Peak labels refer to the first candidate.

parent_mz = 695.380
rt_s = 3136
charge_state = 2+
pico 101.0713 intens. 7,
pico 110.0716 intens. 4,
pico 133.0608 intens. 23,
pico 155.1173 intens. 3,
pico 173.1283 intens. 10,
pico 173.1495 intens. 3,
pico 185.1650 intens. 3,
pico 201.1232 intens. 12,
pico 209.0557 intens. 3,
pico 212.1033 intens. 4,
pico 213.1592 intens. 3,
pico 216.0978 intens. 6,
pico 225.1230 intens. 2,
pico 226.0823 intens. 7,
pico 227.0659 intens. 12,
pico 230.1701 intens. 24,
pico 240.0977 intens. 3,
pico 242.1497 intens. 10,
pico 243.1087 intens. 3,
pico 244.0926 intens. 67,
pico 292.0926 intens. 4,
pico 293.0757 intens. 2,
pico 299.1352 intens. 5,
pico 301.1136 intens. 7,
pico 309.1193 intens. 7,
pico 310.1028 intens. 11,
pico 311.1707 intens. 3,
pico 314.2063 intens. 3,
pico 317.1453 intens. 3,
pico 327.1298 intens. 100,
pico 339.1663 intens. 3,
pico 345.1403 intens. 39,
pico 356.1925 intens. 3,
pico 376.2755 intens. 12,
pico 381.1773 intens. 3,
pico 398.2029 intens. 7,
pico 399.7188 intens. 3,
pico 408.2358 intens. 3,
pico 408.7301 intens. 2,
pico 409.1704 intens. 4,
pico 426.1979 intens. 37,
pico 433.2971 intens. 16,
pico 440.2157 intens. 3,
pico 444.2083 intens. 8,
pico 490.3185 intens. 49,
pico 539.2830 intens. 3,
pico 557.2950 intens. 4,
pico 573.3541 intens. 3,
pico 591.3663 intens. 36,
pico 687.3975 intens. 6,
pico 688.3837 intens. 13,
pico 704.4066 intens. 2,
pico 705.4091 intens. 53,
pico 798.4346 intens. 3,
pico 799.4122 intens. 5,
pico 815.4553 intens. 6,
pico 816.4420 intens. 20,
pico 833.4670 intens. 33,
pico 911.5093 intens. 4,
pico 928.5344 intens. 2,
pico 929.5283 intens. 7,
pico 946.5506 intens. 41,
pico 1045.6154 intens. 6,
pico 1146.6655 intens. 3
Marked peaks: y1 = 376.2755; y2 = 433.2971; y3 = 490.3185; y4 = 591.3663; y5 = 705.4091; y6 = 833.4670; y7 = 946.5506; y8 = 1045.6154; y9 = 1146.6655; b2 = 244.0926; b3 = 345.1403; b4 = 444.2083; b5 = 557.2950; y4-H2O = 573.3541; y5-H2O = 687.3975; y5-NH3 = 688.3837; y6-H2O = 815.4553; y6-NH3 = 816.4420; y6-H2O 2+ = 408.2358; y7-H2O = 928.5344; y7-NH3 = 929.5283; b2-H2O = 226.0823; b2-NH3 = 227.0659; b3-H2O = 327.1298; b4-H2O = 426.1979; b5-H2O = 539.2830; a2 = 216.0978; a3 = 317.1453; internal TV-CO = 173.1283; internal VL-CO = 185.1650; internal TV = 201.1232; internal VL = 213.1592; internal LQ = 242.1497; internal QN = 243.1087; internal TVL = 314.2063; internal LQN = 356.1925; imm. Q = 101.0713; whole tag = 230.1701
Proposed sequence: DQTVLQNTGGK(+229.16)
Estimated confidence: very strong
Mods: a TMT 6/10/11-plex tag on K11; Elemental formula: C55[13C]4H101N16[15N]O21; Theoretical neutral mass: 1388.7462 Da; Bonds covered: 9 of 10; Observed mass: 1388.745 Da; Residues whose order the peaks leave open: D1-Q2

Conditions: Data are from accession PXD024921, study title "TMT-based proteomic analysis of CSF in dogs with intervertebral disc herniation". Sample organism: Canis lupus familiaris. Conditions of this sample: material: cerebrospinal fluid; multiplexed groups: intervertebral disc herniation and healthy control, with pooled internal standard. Enzyme used for proteolysis: trypsin. The measurements were made on Q Exactive Plus.